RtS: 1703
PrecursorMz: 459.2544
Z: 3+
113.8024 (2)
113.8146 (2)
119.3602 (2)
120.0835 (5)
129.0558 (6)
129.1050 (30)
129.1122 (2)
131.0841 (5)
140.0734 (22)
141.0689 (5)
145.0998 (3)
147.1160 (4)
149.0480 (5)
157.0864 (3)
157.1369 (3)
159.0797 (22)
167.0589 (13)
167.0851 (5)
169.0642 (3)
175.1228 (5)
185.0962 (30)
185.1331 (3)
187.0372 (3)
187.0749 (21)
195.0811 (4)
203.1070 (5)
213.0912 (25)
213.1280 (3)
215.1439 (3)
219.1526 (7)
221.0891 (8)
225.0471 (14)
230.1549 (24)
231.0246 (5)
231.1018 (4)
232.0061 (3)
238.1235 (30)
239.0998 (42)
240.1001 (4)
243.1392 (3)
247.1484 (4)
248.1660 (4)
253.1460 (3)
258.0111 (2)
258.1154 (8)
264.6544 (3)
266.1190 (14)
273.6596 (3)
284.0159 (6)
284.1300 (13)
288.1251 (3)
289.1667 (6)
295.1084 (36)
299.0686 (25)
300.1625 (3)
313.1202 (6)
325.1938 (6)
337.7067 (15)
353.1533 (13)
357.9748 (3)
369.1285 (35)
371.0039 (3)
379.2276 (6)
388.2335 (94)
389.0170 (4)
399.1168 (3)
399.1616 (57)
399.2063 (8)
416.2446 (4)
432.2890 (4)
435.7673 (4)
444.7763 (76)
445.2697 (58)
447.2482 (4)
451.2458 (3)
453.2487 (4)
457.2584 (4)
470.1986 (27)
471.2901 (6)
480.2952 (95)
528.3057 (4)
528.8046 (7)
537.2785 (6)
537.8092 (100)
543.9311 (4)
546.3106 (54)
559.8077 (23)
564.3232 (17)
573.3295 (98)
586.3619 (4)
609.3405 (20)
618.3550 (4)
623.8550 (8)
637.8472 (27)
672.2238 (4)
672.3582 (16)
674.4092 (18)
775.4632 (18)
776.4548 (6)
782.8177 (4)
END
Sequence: ETADAITKEAKKA
Estimated confidence: 0.99
Mods: none | Mass error: +4.3 ppm | Share of listed intensity explained: 40% | Bonds covered: 8 of 12 | Protein: Receptor expression-enhancing protein 5 (REEP5, Q00765) | Measured neutral mass: 1374.741 Da | Order not fixed by the main ion series: E9-A13
Peak assignments:
213.09  b2-H2O
231.10  b2
264.65  y5-H2O 2+
273.66  y5 2+
337.71  y6 2+
379.23  y7-H2O 2+
388.23  y7 2+
435.77  y8-H2O 2+
444.78  y8 2+
453.25  prec-H2O 3+
471.29  y9-H2O 2+
480.30  y9 2+
528.31  y5-H2O
528.80  y10-H2O 2+
537.81  y10 2+
564.32  y11-H2O 2+
573.33  y11 2+
623.86  y12 2+
674.41  y6
775.46  y7

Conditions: Species: Homo sapiens. How were the ions fragmented? By HCD.